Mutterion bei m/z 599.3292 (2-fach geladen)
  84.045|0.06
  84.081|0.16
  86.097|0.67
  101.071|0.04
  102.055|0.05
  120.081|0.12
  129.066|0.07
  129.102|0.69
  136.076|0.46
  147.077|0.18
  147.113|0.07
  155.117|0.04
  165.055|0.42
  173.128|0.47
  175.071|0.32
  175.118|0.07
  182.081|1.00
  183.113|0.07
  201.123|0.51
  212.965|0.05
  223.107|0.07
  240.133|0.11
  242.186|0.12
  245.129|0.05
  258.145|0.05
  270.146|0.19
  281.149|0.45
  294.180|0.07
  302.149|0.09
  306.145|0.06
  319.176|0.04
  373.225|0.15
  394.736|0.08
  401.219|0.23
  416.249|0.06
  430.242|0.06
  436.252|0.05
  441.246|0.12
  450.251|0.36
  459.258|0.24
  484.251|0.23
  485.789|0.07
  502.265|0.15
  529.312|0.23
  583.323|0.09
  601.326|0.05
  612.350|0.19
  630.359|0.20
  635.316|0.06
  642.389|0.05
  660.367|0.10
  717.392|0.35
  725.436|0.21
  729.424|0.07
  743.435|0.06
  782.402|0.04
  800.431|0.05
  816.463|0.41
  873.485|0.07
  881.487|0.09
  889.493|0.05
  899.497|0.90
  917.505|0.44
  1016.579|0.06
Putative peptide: SSLKPFGVTVY
ID confidence: firm
Formula: C57H88N12O16 | Theoretical neutral mass: 1196.6441 Da | Share of listed intensity explained: 69% | Protein: Low-density lipoprotein receptor-related protein 2 (LRP2, F1N6H1) | Protein's organism: Bos taurus | Precursor neutral mass: 1196.644 Da | Order not fixed by the main ion series: L3-K4, P5-F6
Annotation: {"182.081": "y1", "281.149": "y2", "782.402": "y7", "175.071": "b2", "416.249": "b4", "660.367": "b6", "717.392": "b7", "816.463": "b8", "917.505": "b9", "459.258": "b9++", "1016.579": "b10", "270.146": "b3-H2O", "899.497": "b9-H2O", "450.251": "b9-H2O++", "147.077": "a2", "173.128": "internal SL-CO", "183.113": "internal SL-H2O", "201.123": "internal SL", "240.133": "internal GVT-H2O", "242.186": "internal LK", "245.129": "internal PF", "258.145": "internal GVT", "302.149": "internal PFG", "373.225": "internal KPF", "401.219": "internal PFGV", "430.242": "internal KPFG", "502.265": "internal PFGVT", "84.081": "immonium K-NH3", "86.097": "immonium L/I", "120.081": "immonium F", "136.076": "immonium Y"}

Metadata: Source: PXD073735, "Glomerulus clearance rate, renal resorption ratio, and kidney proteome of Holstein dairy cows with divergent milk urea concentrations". The sample originates from Bos taurus. Sample conditions: strain: German Holstein; material: kidney cortex and medulla; medium: total mixed ration, 15% crude protein. Proteins were subjected to digestion with trypsin. Instrument = Q Exactive HF.